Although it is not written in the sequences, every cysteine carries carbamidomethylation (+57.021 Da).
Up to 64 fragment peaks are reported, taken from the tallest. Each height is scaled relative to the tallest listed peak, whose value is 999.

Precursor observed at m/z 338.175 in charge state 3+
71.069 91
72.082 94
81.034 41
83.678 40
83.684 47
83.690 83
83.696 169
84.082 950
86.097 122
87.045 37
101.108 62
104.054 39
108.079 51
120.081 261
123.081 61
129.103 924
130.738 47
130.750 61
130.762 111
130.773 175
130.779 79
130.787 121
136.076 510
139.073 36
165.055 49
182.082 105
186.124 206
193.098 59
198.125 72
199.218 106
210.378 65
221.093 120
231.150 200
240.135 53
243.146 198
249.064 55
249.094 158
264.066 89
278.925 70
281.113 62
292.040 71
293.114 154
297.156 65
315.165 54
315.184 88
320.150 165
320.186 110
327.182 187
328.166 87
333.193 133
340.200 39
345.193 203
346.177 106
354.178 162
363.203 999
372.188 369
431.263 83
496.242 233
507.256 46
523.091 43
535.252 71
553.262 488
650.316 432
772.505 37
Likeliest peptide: KSFPGGKEY
Certainty: 99%
Mods: none; Chemical formula: C47H69N11O14; Calculated mass: 1011.5025 Da; Explained intensity: 52%; Backbone bonds with an ion: 4 of 8; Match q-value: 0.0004; Observed mass: 1011.503 Da; Order not shown by the fragments: K1-F3, G6-E8
Fragment matches:
- y1+, 182.082
- y4+, 496.242
- y5+, 553.262
- y6+, 650.316
- b3+, 363.203
- y2-H2O+, 293.114
- y5-H2O+, 535.252
- b2-H2O+, 198.125
- b3-H2O+, 345.193
- b3-NH3+, 346.177
- a1+, 101.108
- internal GGK, 243.146
- internal GKE-H2O, 297.156
- internal GKE, 315.165
- internal PGGK, 340.200
- internal GGKE, 372.188
- imm. K-NH3, 84.082
- imm. F, 120.081
- imm. Y, 136.076

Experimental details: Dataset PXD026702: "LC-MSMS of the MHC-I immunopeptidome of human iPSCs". The origin of the sample is Homo sapiens. The study profiles MHC class I-presented peptides of human induced pluripotent stem cells to find pluripotency-associated peptides that could serve as shared tumor-specific antigens. Three iPSC lines were analysed either untreated or after interferon gamma treatment to raise MHC-I levels, each in two technical injections. These are peptides measured without any protease digest. Data acquired on Q Exactive HF.